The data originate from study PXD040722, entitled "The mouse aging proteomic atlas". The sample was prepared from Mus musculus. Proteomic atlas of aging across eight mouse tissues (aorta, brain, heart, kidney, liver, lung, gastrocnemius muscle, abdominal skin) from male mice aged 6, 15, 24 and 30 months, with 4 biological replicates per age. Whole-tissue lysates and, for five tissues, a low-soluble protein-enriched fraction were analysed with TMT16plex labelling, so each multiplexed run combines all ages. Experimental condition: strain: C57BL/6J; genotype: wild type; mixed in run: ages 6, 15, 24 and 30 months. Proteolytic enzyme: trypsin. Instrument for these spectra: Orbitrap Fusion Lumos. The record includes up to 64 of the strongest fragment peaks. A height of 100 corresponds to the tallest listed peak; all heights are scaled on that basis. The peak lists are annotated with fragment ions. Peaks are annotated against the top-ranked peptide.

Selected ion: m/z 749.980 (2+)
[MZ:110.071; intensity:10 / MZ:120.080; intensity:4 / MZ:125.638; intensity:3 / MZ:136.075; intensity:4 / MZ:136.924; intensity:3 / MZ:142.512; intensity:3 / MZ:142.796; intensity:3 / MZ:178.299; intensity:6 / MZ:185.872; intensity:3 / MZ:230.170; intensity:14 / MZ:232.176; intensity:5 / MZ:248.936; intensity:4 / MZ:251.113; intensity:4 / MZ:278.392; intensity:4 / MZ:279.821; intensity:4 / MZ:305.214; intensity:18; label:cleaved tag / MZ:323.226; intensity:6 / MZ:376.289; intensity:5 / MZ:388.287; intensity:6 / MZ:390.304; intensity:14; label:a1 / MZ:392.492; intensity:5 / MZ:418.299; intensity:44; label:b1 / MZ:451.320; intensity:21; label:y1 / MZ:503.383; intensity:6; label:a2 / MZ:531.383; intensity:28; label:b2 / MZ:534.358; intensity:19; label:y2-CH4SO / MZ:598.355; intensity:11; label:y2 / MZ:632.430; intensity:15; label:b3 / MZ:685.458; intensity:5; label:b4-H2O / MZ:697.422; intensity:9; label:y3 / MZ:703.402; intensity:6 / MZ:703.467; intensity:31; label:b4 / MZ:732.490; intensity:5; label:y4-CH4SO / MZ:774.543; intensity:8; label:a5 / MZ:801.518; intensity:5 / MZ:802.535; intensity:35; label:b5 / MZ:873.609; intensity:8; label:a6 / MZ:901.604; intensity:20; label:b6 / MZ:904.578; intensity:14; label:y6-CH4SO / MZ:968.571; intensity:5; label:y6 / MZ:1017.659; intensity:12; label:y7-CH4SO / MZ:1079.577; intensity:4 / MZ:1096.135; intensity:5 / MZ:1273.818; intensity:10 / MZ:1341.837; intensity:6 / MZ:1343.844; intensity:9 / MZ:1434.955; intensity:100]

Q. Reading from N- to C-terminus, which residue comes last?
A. The residue is lysine (K).

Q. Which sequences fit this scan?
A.
- [TMTpro]-LITAVVM[Oxidation]K[TMTpro] | 0.99